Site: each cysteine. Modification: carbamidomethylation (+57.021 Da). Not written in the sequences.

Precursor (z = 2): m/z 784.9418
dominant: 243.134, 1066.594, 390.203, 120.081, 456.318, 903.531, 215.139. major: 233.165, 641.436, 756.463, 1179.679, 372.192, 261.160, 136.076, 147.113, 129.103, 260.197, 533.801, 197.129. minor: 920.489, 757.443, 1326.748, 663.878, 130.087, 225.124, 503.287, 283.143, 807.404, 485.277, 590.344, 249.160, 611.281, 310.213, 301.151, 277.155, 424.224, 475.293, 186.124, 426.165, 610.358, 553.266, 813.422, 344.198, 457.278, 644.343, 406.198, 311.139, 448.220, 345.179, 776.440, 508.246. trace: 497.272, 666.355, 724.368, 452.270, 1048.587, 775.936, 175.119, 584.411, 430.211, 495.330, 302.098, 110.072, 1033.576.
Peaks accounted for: 243.134 [b2], 1066.594 [y9], 390.203 [b3], 120.081 [F immonium], 456.318 [y4], 903.531 [y8], 215.139 [a2], 233.165 [int(LF-CO)], 641.436 [y6], 756.463 [y7], 1179.679 [y10], 372.192 [b3-H2O], 261.160 [int(LF)], 136.076 [Y immonium], 147.113 [y1], 129.103 [y1-H2O], 260.197 [y2], 533.801 [y9^2], 197.129 [int(PV)], 1326.748 [y11], 663.878 [y11^2], 130.087 [y1-NH3], 225.124 [b2-H2O], 503.287 [b4], 283.143 [int(YF-CO)], 485.277 [b4-H2O], 590.344 [y10^2], 249.160 [int(IY-CO)], 310.213 [int(PVI)], 301.151 [int(DGK)], 277.155 [int(IY)], 424.224 [int(FIY)], 475.293 [a4], 186.124 [int(GK)], 426.165 [int(YFD)], 813.422 [b6], 311.139 [int(YF)], 448.220 [int(FDGK)], 776.440 [precursor-H2O^2 iso1], 666.355 [b5], 452.270 [y8^2], 1048.587 [y9-H2O], 775.936 [precursor-H2O^2], 584.411 [y5]
First choice: ELFIYFDGKPVIK, 99%
Chemical formula: C78H117N15O19
Calculated monoisotopic mass: 1567.8650 Da
Intensity explained: 90%
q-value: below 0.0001
From protein: Lipoprotein (GPY51_14605, A0A6L9JPQ8)
Position in protein: 87-99
Protein's organism: Photorhabdus laumondii
Neutral mass: 1567.869 Da

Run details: The origin of the sample is Photorhabdus laumondii. Cell pellets lysed in deoxycholate buffer, reduced with TCEP, alkylated with chloroacetamide, trypsin digested, desalted on C18 spin columns; nanoLC C18 30 min gradient on Q Exactive Plus, label-free quantification. For digestion, trypsin was used.